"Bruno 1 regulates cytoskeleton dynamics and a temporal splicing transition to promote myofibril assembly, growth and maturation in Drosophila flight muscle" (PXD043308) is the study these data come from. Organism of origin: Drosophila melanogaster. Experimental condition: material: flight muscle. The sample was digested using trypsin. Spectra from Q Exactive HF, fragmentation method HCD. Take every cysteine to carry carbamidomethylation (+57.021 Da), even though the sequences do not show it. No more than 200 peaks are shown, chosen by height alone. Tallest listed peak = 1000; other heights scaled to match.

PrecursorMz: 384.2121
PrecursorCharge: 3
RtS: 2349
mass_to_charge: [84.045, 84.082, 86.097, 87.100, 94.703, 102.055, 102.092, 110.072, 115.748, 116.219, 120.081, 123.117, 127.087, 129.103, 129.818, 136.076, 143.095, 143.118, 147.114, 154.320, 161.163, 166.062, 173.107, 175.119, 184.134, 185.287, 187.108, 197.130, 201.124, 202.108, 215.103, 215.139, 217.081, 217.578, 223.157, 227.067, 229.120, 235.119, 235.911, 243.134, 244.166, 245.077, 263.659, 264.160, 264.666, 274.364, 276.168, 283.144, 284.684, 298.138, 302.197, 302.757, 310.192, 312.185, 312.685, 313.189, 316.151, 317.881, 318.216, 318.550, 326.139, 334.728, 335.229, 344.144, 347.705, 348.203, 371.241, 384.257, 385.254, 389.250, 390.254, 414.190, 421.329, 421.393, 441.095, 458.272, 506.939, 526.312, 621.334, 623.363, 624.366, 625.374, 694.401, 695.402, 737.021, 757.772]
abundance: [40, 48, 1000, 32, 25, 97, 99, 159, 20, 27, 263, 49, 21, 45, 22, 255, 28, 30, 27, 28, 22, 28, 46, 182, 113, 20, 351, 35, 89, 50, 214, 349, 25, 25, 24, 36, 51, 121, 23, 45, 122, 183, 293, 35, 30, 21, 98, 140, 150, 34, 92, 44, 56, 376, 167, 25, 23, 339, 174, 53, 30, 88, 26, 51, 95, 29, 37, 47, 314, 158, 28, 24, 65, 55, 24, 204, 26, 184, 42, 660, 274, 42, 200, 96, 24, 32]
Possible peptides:
1) LEDVAPHLTR: 99%
Elemental formula: C50H83N15O16
Cleavages seen: 7 of 9
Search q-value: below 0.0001
Labelled peaks:
| m/z | ion |
|---|---|
| 84.045 | immonium E-H2O |
| 86.097 | immonium L/I |
| 87.100 | immonium L/I isotope |
| 102.055 | immonium E |
| 110.072 | immonium H |
| 175.119 | y1+ |
| 187.108 | internal DV-CO |
| 215.103 | internal DV |
| 215.139 | a2+ |
| 217.081 | internal ED-CO |
| 227.067 | internal ED-H2O |
| 235.119 | internal PH |
| 243.134 | b2+ |
| 245.077 | internal ED |
| 263.659 | y4++ |
| 264.160 | y4++ isotope |
| 276.168 | y2+ |
| 312.185 | y5++ |
| 312.685 | y5++ isotope |
| 313.189 | y5++ 2nd isotope |
| 344.144 | internal EDV |
| 347.705 | y6++ |
| 348.203 | internal PHL |
| 371.241 | y3-H2O+ |
| 389.250 | y3+ |
| 390.254 | y3+ isotope |
| 526.312 | y4+ |
| 623.363 | y5+ |
| 624.366 | y5+ isotope |
| 625.374 | y5+ 2nd isotope |
| 694.401 | y6+ |
| 695.402 | y6+ isotope |